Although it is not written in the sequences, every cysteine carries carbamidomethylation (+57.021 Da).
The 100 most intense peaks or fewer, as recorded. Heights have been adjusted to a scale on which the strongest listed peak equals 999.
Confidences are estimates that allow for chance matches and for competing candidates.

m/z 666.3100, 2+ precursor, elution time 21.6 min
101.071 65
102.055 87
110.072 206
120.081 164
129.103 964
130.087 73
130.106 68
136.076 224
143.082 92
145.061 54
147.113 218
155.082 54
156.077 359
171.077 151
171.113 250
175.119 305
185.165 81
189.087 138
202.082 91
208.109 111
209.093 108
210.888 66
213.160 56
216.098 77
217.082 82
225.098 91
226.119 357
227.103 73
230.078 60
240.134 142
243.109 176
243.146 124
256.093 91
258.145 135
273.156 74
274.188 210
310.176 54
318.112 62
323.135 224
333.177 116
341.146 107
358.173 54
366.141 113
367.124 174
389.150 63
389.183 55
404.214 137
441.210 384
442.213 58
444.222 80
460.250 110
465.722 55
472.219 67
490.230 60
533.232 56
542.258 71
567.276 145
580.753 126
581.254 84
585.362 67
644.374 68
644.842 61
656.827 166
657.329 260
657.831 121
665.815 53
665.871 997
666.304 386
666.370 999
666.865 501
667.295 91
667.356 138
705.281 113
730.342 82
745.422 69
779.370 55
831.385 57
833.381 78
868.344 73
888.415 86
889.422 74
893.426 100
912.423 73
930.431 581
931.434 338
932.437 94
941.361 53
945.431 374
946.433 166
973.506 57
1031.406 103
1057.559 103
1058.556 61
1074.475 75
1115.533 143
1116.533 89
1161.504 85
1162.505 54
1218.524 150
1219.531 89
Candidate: LGSEGGTYYAGEK [99%]
Modifications: none
Chemical formula: C58H86N14O22
Cleavages seen: 11 of 12
Protein: RNA-binding protein RO60 (LOC116296927, A0A6P8HZQ9)
Stretches of unproven order: G11-E12
Peak assignments:
  129.103 y1-H2O
  945.431 y9
  171.113 b2
  136.076 imm Y
  147.113 y1
  946.433 y9 isotope
  1218.524 y12
  567.276 y5
  240.134 b3-H2O
  404.214 y4
  258.145 b3
  333.177 y3
  1219.531 y12 isotope
  102.055 imm E
  888.415 y8
  1161.504 y11
  730.342 y6
  216.098 int GGT
  1074.475 y10
  889.422 y8 isotope
  130.087 y1-NH3
  130.106 y1-H2O isotope
  831.385 y7
  1162.505 y11 isotope

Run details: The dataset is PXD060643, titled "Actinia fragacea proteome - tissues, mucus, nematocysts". Organism: Actinia fragacea. Recorded for this sample: extract: SDT buffer protein extract, trypsin digest. Proteins were cut into peptides with trypsin. These are HCD spectra acquired on Q Exactive HF.